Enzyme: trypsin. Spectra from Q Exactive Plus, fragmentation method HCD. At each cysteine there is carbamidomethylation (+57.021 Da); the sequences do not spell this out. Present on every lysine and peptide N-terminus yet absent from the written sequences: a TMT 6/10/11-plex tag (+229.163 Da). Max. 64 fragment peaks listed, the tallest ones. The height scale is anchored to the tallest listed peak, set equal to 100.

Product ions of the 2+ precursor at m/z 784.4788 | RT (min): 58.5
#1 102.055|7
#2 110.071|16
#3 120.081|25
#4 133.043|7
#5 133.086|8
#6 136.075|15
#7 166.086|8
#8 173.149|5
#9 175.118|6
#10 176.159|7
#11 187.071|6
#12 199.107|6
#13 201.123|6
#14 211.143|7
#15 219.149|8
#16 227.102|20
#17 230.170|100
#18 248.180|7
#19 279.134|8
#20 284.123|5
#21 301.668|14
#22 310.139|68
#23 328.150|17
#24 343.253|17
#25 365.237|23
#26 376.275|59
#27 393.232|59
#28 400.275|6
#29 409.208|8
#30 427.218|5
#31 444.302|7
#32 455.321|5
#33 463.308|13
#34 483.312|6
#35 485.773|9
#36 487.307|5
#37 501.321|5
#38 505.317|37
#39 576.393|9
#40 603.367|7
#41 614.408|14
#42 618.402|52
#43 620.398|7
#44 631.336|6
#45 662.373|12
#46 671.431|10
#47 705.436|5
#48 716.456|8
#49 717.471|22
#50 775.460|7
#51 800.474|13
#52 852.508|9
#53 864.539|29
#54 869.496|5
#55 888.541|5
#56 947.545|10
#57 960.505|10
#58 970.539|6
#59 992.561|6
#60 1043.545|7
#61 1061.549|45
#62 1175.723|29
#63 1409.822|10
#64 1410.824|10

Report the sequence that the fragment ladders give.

The precursor is at m/z 784.4788, its charge is 2+, and its neutral mass is 1566.943 Da.

For the y series, read from the C-terminus and start from water plus a proton (19.018):
y1 376.275: +357.257 = K(+229.16)
y2 463.308: +87.033 = S
y3 576.393: +113.085 = L/I
y4 705.436: +129.043 = E
y5 852.508: +147.072 = F
y? 1175.723: +323.215 = a gap, left open
From the final y ion to the full peptide (MH+): 392.23 = Y with the terminal +229.16

The b series is read from the N-terminus and starts from a proton (1.007):
b1 393.232: +392.225 = Y with the terminal +229.16
b3 603.367: +210.135 = maybe L/I + P; order not shown
b4 716.456: +113.089 = L/I
b6 992.561: +276.105 = maybe E + F; order not shown
Taking water and the last b ion from MH+ leaves 557.38 = a gap, left open

Result: Y{210.135}LFELSK, incomplete where a mass is shown. Mass does not tell L from I, so L stands for either.

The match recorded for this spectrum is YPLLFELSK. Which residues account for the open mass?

210.135 = PL (calculated 210.137)
Whole peptide: calculated 1566.943 Da, measured 1566.943.

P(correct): 0.99
Annotated peaks: 102.06: immonium E, 120.08: immonium F, 136.08: immonium Y, 230.17: intact tag, 365.24: a1, 376.28: y1, 393.23: b1, 463.31: y2, 576.39: y3, 603.37: b3, 705.44: y4, 716.46: b4, 775.46: p-H2O 2+, 852.51: y5, 992.56: b6, 1175.72: y8
Probably mixed in: AVTLGECTPETVFVLEK (3+), giving 400.28: b2, 501.32: b3, 505.32: y2, 614.41: b4, 618.40: y3, 671.43: b5, 717.47: y4, 800.47: b6, 864.54: y5, 960.51: b7, 1061.55: b8